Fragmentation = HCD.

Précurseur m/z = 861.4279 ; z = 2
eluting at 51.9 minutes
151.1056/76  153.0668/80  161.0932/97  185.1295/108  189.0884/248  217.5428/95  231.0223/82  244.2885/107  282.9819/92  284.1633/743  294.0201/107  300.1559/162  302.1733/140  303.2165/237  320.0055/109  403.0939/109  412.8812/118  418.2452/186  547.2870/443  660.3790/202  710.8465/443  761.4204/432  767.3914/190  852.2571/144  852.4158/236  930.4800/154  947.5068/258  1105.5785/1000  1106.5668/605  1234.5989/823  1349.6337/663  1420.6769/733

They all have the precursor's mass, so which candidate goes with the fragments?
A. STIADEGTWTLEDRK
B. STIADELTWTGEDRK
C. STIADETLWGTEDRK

Option A, STIADEGTWTLEDRK.

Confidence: 99%
Matched peaks: a2 at 161.0932 | int IA at 185.1295 | b2 at 189.0884 | b3-H2O at 284.1633 | int IAD at 300.1559 | b3 at 302.1733 | y2 at 303.2165 | y3 at 418.2452 | y4 at 547.2870 | y5 at 660.3790 | y12^2 at 710.8465 | y6 at 761.4204 | y13^2 at 767.3914 | parent-H2O^2 at 852.4158 | y7-NH3 at 930.4800 | y7 at 947.5068 | y9 at 1105.5785 | y10 at 1234.5989 | y11 at 1349.6337 | y12 at 1420.6769